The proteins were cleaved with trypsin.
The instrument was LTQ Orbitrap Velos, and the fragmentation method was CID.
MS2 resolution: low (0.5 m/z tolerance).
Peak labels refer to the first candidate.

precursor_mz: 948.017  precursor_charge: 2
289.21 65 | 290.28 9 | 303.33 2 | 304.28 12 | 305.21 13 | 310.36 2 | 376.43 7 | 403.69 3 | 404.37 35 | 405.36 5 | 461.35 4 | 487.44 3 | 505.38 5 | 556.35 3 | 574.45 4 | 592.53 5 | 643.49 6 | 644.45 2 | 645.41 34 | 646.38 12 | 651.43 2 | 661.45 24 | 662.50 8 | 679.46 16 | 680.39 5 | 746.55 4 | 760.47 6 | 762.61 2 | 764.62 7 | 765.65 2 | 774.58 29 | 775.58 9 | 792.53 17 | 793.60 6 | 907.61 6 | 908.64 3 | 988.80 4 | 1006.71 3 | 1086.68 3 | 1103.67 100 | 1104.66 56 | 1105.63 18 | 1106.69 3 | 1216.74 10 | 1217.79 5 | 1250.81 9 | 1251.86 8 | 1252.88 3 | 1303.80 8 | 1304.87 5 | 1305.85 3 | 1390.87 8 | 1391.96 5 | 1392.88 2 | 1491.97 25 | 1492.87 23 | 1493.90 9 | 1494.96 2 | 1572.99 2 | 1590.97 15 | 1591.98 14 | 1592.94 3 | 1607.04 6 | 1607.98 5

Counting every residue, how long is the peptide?
15 residues in total.

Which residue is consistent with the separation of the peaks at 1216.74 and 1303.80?
Spacing 87.06 -> serine (S), residue mass 87.03.

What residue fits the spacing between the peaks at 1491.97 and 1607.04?
The distance between the peaks is 115.07, which fits the residue mass of aspartate (D), 115.03.

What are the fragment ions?
289.21 (y3 +GGR), 645.41 (y6 +LQD), 760.47 (y7 +D), 907.61 (y8 +F), 1006.71 (y9 +V), 1103.67 (y10 +P), 1216.74 (y11 +I), 1303.80 (y12 +S), 1390.87 (y13 +S), 746.55 (y14^2 +T), 505.38 (b2 +(itraq8)-VT), 592.53 (b3 +S), 679.46 (b4 +S), 792.53 (b5 +I), 988.80 (b7 +PV), 1250.81 (b9 +FD), 1491.97 (b11 +LQ), 1607.04 (b12 +D), 1086.68 (y10-17), 487.44 (b2-18), 574.45 (b3-18), 661.45 (b4-18), 774.58 (b5-18), 376.43 (a1), 651.43 (a4), 764.62 (a5), 404.37 (b1 or y4), 646.38 (y6+i), 680.39 (b4+i), 775.58 (b5-18+i), 793.60 (b5+i), 908.64 (y8+i), 1104.66 (y10+i), 1217.79 (y11+i), 1251.86 (b9+i), 1304.87 (y12+i), 1391.96 (y13+i), 1492.87 (b11+i), 1607.98 (b12+i)

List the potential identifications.
(itraq8)-VTSSIPVFDLQDGGR - good

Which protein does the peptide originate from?
Pogo transposable element derived with ZNF domain (Pogz, A0ABK0LDR4, Rattus norvegicus), residues 443 to 457.

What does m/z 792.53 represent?
The peak at m/z 792.53 is b5: the first 5 residues (VTSSI), charge 1+.

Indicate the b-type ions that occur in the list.
b2, b3, b4, b5, b7, b9, b11 and b12.

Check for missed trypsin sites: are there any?
Zero missed sites.